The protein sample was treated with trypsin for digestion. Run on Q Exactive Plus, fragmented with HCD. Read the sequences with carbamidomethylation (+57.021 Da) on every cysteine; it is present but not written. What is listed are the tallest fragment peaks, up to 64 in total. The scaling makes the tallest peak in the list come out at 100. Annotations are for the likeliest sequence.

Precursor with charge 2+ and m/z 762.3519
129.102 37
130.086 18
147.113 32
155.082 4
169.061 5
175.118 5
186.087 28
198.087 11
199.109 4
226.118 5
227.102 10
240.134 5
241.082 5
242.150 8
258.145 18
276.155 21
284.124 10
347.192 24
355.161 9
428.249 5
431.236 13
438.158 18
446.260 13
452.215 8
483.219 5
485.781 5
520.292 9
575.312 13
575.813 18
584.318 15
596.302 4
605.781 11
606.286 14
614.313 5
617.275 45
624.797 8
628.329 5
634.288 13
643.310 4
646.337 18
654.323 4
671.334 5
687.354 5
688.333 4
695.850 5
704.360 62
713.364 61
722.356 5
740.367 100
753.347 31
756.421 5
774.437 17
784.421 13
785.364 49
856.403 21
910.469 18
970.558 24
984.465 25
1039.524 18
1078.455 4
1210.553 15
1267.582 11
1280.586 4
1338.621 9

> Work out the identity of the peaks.
- y(1) +K, 147.113
- y(5), 617.275
- y(7) +PA, 785.364
- y(8) +A, 856.403
- y(10) +GA, 984.465
- y(12) +PE, 1210.553
- y(12)(2+), 605.781
- y(13) +G, 1267.582
- y(13)(2+), 634.288
- y(14) +A, 1338.621
- b(2) +GQ, 186.087
- y(1)-18, 129.102
- y(1)-17, 130.086
- b(2)-17, 169.061
- p-18(2+), 753.347
- internal AGP, 226.118
- internal AAP, 240.134
- internal GPE, 284.124
- internal AGPE, 355.161
- y(12)(2+) M+1, 606.286

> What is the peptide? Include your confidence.
* GQAGPEGAAPAPEEDK - probable, 90%
* GQAGPEGAAPAPEDEK - unlikely, 10%
These differ by one swap of neighbours.

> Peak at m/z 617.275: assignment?
The annotation at m/z 617.275 is y(5), which stands for the last 5 residues (PEEDK), charge 1+.

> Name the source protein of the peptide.
Hypoxia up-regulated protein 1 (Hyou1, Q9JKR6), residues 670 to 685.